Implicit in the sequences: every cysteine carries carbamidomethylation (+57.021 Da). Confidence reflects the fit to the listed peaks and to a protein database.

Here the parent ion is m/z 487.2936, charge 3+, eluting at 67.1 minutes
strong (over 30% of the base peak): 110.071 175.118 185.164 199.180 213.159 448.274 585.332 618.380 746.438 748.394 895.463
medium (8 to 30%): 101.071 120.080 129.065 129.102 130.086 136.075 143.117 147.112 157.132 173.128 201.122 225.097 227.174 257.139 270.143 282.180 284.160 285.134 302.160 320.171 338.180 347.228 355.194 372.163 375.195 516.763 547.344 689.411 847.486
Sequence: VLLSSLTGAAVTTVK (0.99)
Mods: none; Molecular formula: C65H118N16O21; Error: -4.6 ppm; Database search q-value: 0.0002; Residues whose order the peaks leave open: V1-L2, L3-L6, T13-V14
Marked peaks: 147.112 is y1+ | 347.228 is y3+ | 448.274 is y4+ | 547.344 is y5+ | 618.380 is y6+ | 689.411 is y7+ | 746.438 is y8+ | 847.486 is y9+ | 213.159 is b2+ | 129.102 is y1-H2O+ | 130.086 is y1-NH3+ | 185.164 is a2+
Looks chimeric with: LILSHFYPLAER/3 at m/z 486.94, with 175.118 is y1+ | 227.174 is b2+ | 375.195 is y3+ | 585.332 is y5+ | 748.394 is y6+ | 895.463 is y7+

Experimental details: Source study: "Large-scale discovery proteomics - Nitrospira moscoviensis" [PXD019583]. The sample under study is from Nitrospira moscoviensis. Conditions of this sample: run type: fraction series; strain: M-1; genome: NZ_CP011801.1; material: cells; medium: NOB mineral salts medium with nitrite; setting: membrane bioreactor, steady state; extract: soluble protein fraction, high pH reversed-phase fractionated; fraction: high pH fraction 7. Protein cleavage by trypsin. Instrument: Q Exactive.